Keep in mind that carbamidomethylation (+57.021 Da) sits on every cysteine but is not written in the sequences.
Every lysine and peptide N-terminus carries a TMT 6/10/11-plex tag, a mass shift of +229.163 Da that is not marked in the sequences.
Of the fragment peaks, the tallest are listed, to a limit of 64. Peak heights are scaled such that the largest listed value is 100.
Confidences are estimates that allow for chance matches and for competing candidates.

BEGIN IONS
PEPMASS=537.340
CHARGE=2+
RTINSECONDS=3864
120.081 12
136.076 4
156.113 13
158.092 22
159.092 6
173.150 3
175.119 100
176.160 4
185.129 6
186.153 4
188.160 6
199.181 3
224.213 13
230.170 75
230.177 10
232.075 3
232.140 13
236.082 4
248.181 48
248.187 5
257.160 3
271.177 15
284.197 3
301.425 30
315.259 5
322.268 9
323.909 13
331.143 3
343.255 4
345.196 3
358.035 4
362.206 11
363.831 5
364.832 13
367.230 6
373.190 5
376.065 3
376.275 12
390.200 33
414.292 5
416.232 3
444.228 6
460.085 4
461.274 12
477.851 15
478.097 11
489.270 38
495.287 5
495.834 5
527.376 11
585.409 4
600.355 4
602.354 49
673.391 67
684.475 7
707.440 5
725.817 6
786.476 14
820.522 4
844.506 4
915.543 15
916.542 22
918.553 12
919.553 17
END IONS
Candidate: CVIAIIR (98%)
Modified residues: only the fixed ones | Share of listed intensity explained: 52% | Protein match: Inositol hexakisphosphate and diphosphoinositol-pentakisphosphate kinase 1 (Ppip5k1, A2ARP1) | Location: 393-399 | Order taken from the database: none
Labelled peaks:
158.09 → y1-NH3
175.12 → y1
185.13 → internal IA
230.17 → cleaved tag
271.18 → y2-NH3
284.20 → internal VIA
362.21 → a1
390.20 → b1
461.27 → a2
489.27 → b2
585.41 → y5
602.35 → b3
673.39 → b4
684.48 → y6
786.48 → b5

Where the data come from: Source species: Mus musculus. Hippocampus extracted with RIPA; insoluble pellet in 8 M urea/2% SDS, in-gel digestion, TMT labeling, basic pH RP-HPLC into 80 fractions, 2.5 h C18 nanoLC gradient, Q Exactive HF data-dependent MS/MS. Experimental condition: run type: fraction series; material: hippocampus; time: 12 months of age; extract: RIPA-insoluble fraction (8 M urea, 2% SDS); tmt mix: wild type and N40K transgenic; fraction: 25. Proteins were proteolysed with trypsin. Fragment spectra were generated by HCD and measured on Q Exactive HF.